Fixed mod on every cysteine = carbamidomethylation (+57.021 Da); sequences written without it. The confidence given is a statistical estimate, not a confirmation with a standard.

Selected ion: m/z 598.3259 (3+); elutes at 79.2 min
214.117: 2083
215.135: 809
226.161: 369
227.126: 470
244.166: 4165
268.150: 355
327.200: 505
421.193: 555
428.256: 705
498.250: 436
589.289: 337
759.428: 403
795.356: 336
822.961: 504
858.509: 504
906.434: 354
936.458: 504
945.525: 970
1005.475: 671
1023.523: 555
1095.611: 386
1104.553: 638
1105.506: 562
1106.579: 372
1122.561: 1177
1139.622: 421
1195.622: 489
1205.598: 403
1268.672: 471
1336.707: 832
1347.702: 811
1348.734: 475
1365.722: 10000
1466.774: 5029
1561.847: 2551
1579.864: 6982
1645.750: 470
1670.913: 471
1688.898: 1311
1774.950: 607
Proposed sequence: NVLTPEGHSVSELSVPK
Probability correct: 99%
Theoretical neutral mass: 1791.9367 Da
Precursor error: +10.7 ppm
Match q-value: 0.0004
Protein match: Mitochondrial carnitine/acylcarnitine carrier protein (slc25a20.L, Q7ZTP9)
Position in protein: 195-211
Organism: Xenopus laevis
Residues whose order the peaks leave open: N1-V2, G7-H8, S11-V15, P16-K17
Peaks accounted for: 1365.722 -> y13 | 1579.864 -> y15 | 1466.774 -> y14 | 244.166 -> y2 | 1561.847 -> y15-H2O | 214.117 -> b2 | 1122.561 -> y11-NH3 | 945.525 -> y9 | 1347.702 -> y13-H2O | 428.256 -> b4 | 1104.553 -> b11-NH3 | 327.200 -> b3 | 858.509 -> y8 | 1268.672 -> y12 | 1139.622 -> y11 | 759.428 -> y7

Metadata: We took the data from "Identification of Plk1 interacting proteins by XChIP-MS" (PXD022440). Sample origin: Xenopus laevis. Sample details: material: chromatin immunoprecipitate from sperm nuclei replicated in egg extract; extract: formaldehyde cross-linked chromatin immunoprecipitation, in-gel tryptic digest. The peptides come from proteins digested with trypsin. Data were collected on TripleTOF 4600.